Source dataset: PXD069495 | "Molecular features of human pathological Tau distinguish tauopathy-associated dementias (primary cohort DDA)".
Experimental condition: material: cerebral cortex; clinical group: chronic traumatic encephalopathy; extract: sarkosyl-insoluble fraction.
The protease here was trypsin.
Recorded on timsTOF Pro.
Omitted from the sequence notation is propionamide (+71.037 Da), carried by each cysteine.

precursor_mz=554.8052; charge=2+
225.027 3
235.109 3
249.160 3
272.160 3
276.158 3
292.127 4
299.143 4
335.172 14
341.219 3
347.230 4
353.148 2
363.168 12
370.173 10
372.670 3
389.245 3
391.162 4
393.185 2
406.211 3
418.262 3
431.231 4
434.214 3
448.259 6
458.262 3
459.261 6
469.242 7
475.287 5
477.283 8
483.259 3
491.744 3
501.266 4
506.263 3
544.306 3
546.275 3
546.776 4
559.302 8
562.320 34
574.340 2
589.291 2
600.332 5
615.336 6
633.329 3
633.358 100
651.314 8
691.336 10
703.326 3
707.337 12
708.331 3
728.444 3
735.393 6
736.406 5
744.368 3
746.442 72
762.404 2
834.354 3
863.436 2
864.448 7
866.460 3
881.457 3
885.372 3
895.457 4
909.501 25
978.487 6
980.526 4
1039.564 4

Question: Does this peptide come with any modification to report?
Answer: None to report.

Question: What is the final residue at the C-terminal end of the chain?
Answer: K (lysine).

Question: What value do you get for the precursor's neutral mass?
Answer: Evaluating 2 × (m/z − 1.00728) gives 1107.596 Da.

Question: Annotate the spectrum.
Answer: {"y3+": 347.230, "y4+": 475.287, "y5+": 562.320, "y6+": 633.358, "y7+": 746.442, "y8+": 909.501, "b4+": 363.168, "b9+": 863.436, "y4-NH3+": 458.262, "y5-H2O+": 544.306, "y7-H2O+": 728.444, "b8-H2O+": 744.368, "a4+": 335.172, "internal-AY": 235.109, "internal-IAS": 272.160}

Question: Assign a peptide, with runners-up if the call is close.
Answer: AGAYIASQTVK, 99%

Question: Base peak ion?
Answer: Ion: y6+. m/z: 633.358. Corresponds to the last 6 residues (ASQTVK), charge 1+.

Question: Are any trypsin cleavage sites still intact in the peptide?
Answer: None.

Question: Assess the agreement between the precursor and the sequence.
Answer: Error in ppm: +3.1 (calculated m/z 554.8035).

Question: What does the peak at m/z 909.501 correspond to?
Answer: That peak, m/z 909.501, is y8+: the last 8 residues (YIASQTVK), charge 1+.